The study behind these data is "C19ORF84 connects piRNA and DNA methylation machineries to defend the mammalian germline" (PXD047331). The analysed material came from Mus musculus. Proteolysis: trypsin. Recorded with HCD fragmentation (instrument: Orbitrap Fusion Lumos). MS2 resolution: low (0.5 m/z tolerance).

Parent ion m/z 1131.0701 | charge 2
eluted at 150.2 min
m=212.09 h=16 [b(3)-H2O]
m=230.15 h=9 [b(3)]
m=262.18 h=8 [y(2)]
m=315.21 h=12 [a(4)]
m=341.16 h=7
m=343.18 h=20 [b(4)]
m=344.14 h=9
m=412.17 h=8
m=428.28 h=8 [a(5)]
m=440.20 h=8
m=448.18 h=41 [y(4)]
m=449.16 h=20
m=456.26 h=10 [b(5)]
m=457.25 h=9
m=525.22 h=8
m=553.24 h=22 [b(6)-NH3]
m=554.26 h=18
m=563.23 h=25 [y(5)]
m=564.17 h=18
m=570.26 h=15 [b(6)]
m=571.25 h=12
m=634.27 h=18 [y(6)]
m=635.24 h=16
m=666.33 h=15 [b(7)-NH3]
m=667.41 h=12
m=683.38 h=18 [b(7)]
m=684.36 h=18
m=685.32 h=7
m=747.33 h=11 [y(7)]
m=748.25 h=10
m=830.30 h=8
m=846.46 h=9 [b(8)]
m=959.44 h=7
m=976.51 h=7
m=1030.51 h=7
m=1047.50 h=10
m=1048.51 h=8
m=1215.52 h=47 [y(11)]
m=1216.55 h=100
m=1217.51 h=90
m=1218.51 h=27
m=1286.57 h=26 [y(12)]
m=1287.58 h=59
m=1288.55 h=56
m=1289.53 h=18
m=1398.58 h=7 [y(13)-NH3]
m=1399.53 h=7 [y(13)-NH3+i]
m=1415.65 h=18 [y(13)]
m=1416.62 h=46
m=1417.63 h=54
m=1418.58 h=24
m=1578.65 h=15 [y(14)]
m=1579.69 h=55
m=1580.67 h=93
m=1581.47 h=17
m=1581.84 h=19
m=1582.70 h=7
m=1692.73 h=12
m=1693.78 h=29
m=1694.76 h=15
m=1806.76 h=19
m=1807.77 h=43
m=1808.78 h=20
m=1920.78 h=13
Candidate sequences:
1) ASALLNLYEAPEELLAN[Deamidated]GESR, very high
PTMs: deamidation on N17; Precursor mass error: +1.5 ppm; Bond coverage: 13 of 20; Species: Mus musculus